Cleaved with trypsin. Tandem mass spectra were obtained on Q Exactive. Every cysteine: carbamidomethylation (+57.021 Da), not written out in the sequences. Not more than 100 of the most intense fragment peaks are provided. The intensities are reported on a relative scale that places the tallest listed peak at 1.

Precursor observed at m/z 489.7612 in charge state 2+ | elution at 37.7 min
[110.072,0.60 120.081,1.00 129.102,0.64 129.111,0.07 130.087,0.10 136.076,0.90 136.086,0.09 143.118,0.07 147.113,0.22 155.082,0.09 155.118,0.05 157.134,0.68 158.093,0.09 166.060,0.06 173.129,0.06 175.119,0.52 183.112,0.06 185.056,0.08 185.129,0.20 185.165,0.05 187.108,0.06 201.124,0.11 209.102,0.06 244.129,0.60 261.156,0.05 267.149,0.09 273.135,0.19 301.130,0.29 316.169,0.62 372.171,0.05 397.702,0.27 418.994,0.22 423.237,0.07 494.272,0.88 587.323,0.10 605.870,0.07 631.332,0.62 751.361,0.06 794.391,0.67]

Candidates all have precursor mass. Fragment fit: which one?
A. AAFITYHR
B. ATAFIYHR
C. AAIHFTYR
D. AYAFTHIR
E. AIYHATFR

Answer: E (AIYHATFR). Count the b and y ions that match: 1 for A, 2 for B, 1 for C, 1 for D and 8 for E.

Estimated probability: 0.99
Peak labels:
120.081: F immonium
136.076: Y immonium
494.272: y4
157.134: a2
794.391: y6
316.169: y5++
631.332: y5
110.072: H immonium
175.119: y1
301.130: internal-YH
397.702: y6++
185.129: b2
273.135: internal-YH-CO
158.093: y1-NH3
423.237: y3
209.102: internal-HA